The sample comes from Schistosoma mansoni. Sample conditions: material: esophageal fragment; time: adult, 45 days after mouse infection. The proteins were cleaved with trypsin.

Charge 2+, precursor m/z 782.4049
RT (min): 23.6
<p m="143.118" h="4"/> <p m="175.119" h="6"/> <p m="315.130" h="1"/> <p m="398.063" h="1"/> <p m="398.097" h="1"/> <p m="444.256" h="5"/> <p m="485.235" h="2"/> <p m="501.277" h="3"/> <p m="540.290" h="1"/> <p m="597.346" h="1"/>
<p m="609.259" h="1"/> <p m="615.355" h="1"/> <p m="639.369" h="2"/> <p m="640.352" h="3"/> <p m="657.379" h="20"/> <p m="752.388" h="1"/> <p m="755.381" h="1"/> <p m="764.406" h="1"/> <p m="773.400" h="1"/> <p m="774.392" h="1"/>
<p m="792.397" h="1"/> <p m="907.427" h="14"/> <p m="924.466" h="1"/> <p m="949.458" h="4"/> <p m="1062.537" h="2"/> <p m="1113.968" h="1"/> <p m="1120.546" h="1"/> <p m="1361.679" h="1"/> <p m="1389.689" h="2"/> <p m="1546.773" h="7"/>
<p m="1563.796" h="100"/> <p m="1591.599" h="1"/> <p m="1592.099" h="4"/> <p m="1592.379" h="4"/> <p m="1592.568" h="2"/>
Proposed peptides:
* GIQGEIGHDGRP(+15.99)GVR [low, 40%]
Observed mass: 1562.795 Da
Annotated peaks: 143.118 = a_2, 175.119 = y_1, 315.130 = int QGE, 444.256 = y_4, 485.235 = b_5, 540.290 = y_10++, 640.352 = y_6-NH3, 657.379 = y_6, 755.381 = y_7-NH3, 764.406 = a_8, 773.400 = p-H2O++, 774.392 = b_8-H2O, 792.397 = b_8, 907.427 = b_9, 949.458 = y_9-NH3, 1062.537 = y_10-NH3, 1120.546 = b_11, 1389.689 = b_14, 1563.796 = p